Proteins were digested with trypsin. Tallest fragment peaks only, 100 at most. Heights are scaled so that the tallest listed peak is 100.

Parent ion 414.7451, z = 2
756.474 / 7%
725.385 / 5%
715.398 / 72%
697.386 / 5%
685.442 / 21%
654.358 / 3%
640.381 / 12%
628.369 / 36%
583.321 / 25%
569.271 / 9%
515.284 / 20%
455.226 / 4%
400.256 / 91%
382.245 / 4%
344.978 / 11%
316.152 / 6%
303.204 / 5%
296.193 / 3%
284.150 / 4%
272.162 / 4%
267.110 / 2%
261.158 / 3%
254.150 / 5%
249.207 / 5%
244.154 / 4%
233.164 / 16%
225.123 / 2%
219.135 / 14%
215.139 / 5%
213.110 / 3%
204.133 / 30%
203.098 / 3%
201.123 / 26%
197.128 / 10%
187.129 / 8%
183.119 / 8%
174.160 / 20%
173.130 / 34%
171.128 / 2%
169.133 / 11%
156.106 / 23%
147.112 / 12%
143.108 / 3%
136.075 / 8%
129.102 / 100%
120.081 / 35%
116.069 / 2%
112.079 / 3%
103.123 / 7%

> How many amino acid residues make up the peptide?
Residue count: 8.

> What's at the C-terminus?
The residue is lysine (K).

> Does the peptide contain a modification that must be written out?
No modification to report.

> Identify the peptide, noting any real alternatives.
LSLDPVGK (prob. 0.99)

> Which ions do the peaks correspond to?
- 147.112: y1
- 204.133: y2
- 303.204: y3
- 400.256: y4
- 515.284: y5
- 628.369: y6
- 715.398: y7
- 201.123: b2
- 129.102: y1-H2O
- 382.245: y4-H2O
- 697.386: y7-H2O
- 296.193: b3-H2O
- 173.130: a2
- 169.133: int(PV-CO)
- 197.128: int(PV)
- 254.150: int(PVG)
- 316.152: int(SLD)

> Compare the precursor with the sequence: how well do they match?
Using the theoretical m/z of 414.7449, one obtains an error of +0.5 ppm.